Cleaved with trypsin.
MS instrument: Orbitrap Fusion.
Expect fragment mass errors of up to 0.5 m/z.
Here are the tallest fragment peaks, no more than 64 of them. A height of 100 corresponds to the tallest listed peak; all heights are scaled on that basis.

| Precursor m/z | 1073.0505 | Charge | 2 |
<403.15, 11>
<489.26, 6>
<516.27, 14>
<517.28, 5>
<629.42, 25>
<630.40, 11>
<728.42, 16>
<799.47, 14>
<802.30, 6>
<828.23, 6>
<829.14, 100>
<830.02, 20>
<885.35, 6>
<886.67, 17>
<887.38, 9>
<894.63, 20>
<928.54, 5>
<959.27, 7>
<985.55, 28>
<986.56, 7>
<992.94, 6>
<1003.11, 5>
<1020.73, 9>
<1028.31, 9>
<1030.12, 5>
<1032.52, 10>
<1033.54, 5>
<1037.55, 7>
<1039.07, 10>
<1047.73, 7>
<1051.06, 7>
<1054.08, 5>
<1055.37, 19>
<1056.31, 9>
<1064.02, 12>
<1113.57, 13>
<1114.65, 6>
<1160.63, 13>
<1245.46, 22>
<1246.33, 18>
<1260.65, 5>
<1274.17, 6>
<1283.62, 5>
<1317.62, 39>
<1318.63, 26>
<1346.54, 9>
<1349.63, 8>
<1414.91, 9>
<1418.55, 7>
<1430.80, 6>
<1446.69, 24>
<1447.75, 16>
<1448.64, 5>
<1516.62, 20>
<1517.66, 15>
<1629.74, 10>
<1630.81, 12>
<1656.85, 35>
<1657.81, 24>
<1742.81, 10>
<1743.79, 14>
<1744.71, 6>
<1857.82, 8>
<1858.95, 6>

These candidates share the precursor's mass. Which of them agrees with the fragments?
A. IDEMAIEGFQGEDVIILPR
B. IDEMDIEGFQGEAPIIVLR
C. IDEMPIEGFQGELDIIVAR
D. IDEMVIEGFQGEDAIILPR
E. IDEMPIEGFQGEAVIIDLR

E.

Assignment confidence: very strong, 99%
Annotation:
403.15  y3
516.27  y4
629.42  y5
728.42  y6
799.47  y7
928.54  y8
985.55  y9
1113.57  y10
1260.65  y11
1317.62  y12
1446.69  y13
1656.85  y15
829.14  y15++
894.63  y16++
489.26  b4
828.23  b7
885.35  b8
1032.52  b9
1160.63  b10
1346.54  b12
1516.62  b14
1629.74  b15
1742.81  b16
1857.82  b17
1064.02  precursor-H2O++
517.28  y4 iso1
630.40  y5 iso1
986.56  y9 iso1
1033.54  b9 iso1
1114.65  y10 iso1
1318.63  y12 iso1
1447.75  y13 iso1
1517.66  b14 iso1
1630.81  b15 iso1
1657.81  y15 iso1
1858.95  b17 iso1